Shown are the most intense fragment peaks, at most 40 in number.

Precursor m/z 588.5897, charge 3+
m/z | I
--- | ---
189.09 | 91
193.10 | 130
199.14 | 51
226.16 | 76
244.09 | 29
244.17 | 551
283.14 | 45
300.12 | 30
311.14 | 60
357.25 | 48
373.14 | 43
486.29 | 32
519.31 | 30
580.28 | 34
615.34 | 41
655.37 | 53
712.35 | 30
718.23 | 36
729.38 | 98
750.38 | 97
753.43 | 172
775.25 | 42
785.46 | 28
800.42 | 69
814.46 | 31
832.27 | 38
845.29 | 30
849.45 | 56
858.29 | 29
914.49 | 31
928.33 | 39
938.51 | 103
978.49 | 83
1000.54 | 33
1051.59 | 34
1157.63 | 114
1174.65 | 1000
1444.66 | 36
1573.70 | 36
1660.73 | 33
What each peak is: 244.17: y2 +PK; 357.25: y3 +I; 486.29: y4 +E; 615.34: y5 +E; 729.38: y6 +N; 800.42: y7 +A; 189.09: b2 +TS; 226.16: y2-H2O; 712.35: y6-NH3; 845.29: b8-H2O; 373.14: internal NEE
Rank 1: TSESAFDTTANEEIPK + an aluminium ion in place of three protons (+23.958 Da) (site open)
Estimated confidence: tentative
Precursor neutral mass: 1762.747 Da

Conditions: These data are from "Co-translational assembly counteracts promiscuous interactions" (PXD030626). Sample species: Saccharomyces cerevisiae. The sample: material: affinity pull-down eluate. Peptides were generated by digestion with trypsin. For these measurements the instrument was Orbitrap Fusion Lumos. These are deconvoluted peaks, so an ion of higher charge, the precursor included, can appear at its 1+ m/z.